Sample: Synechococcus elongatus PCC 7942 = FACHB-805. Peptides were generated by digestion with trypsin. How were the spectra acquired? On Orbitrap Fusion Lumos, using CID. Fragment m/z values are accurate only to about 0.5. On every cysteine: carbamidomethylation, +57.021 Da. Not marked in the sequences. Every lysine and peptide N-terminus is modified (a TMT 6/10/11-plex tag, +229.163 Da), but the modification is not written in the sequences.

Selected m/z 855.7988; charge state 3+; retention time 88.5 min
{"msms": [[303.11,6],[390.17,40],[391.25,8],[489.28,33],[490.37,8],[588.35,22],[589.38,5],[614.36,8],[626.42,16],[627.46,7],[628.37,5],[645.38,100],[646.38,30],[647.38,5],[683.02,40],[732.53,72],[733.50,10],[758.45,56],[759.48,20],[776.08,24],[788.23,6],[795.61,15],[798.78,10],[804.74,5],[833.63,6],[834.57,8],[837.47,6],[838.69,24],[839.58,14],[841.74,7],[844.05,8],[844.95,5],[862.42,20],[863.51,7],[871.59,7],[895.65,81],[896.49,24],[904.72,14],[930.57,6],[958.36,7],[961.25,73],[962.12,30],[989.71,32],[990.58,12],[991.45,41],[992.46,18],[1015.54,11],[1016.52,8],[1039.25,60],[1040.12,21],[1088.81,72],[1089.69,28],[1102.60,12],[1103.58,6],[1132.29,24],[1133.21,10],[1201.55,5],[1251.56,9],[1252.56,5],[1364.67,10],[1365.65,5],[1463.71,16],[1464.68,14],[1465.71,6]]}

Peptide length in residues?
22 residues.

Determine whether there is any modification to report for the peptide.
Yes. Mods: oxidation on M4.

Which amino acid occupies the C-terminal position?
R (arginine).

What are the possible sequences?
LSEM[Oxidation]GVEPYLVSGSLIGVVSQR
Certainty: 99%
Alternatives: none in contention

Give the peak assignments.
303.11 (y2) | 390.17 (y3) | 391.25 (y3 13C) | 489.28 (y4) | 490.37 (y4 13C) | 588.35 (y5) | 589.38 (y5 13C) | 626.42 (b9^2) | 645.38 (y6) | 646.38 (y6 13C) | 683.02 (b10^2) | 732.53 (b11^2) | 758.45 (y7) | 759.48 (y7 13C) | 776.08 (b12^2) | 788.23 (y15^2) | 795.61 (b13-18^2) | 862.42 (b6) | 863.51 (b6 13C) | 871.59 (y8) | 895.65 (b15-18^2) | 904.72 (b15^2) | 930.57 (y18^2) | 961.25 (b16^2) | 989.71 (b17^2) | 991.45 (b7) | 992.46 (b7 13C) | 1015.54 (y10) | 1016.52 (y10 13C) | 1039.25 (b18^2) | 1088.81 (b19^2) | 1102.60 (y11) | 1103.58 (y11 13C) | 1132.29 (b20^2) | 1201.55 (y12) | 1251.56 (b9) | 1252.56 (b9 13C) | 1364.67 (b10) | 1365.65 (b10 13C) | 1463.71 (b11) | 1464.68 (b11 13C)

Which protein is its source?
ATPase (Synpcc7942_2071, Q31LG8), residues 474 to 495; it is shared, with other genes numbering 1.

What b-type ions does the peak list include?
b6, b7, b9, b10, b11, b12, b15, b16, b17, b18, b19 and b20.

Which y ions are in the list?
y2, y3, y4, y5, y6, y7, y8, y10, y11, y12, y15 and y18.

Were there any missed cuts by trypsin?
None present.